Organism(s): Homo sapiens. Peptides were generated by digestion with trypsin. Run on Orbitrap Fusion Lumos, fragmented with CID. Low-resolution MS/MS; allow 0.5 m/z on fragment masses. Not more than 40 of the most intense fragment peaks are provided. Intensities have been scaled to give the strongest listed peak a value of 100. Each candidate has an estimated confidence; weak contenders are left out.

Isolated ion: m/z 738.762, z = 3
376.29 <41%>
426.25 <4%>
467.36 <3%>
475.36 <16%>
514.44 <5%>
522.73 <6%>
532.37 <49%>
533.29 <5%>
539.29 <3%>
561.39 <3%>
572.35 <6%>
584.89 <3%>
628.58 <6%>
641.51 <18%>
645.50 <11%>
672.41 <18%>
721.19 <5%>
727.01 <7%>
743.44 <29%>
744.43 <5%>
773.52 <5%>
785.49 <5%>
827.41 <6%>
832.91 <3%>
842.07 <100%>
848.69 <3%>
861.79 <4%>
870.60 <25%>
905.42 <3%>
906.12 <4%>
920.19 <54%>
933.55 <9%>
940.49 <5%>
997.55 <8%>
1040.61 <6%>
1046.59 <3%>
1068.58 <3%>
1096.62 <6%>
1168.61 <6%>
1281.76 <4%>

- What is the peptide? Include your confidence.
  (+229.16)-NTNLAPSLQLC(+57.02)QLGVK(+229.16) [99%]

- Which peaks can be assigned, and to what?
  376.29 is y1 | 475.36 is y2 | 532.37 is y3 | 645.50 is y4 | 773.52 is y5 | 933.55 is y6 | 467.36 is y6 2+ | 1046.59 is y7 | 672.41 is b4 | 743.44 is b5 | 1040.61 is b8 | 1168.61 is b9 | 584.89 is b9 2+ | 1281.76 is b10 | 641.51 is b10 2+ | 785.49 is b12 2+ | 842.07 is b13 2+ | 870.60 is b14 2+ | 920.19 is b15 2+ | 514.44 is y3-H2O | 533.29 is y3 iso1 | 744.43 is b5 iso1

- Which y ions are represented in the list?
  y1, y2, y3, y4, y5, y6 and y7.

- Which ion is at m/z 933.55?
  m/z 933.55 is assigned as y6, that is, the last 6 residues (CQLGVK), charge 1+.